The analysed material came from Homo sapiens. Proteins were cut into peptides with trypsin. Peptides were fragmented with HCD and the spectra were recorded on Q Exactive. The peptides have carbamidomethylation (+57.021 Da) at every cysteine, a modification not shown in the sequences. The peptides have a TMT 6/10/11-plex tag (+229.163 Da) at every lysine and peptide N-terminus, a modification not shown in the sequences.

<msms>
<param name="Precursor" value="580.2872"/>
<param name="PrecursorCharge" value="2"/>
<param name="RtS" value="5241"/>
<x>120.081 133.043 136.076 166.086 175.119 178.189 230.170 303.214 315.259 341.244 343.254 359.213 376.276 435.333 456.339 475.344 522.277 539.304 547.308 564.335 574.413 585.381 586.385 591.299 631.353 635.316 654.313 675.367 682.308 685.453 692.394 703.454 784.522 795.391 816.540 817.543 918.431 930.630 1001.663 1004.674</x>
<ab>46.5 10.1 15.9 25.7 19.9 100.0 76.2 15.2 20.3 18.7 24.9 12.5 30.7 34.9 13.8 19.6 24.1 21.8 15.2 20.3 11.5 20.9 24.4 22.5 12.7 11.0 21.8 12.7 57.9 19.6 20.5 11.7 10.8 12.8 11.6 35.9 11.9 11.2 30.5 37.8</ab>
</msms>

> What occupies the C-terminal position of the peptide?
The residue is phenylalanine (F).

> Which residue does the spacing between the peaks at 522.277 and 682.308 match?
The interval measures 160.031 and matches cysteine (C) with carbamidomethylation, residue mass 160.031.

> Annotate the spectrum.
166.086 = y1 | 359.213 = b1 | 522.277 = b2 | 682.308 = b3 | 795.391 = b4 | 654.313 = a3 | 120.081 = Imm-F | 133.043 = Imm-C(cam) | 136.076 = Imm-Y | 230.170 = intact tag

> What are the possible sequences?
1. EYCIQAF (prob. 0.95)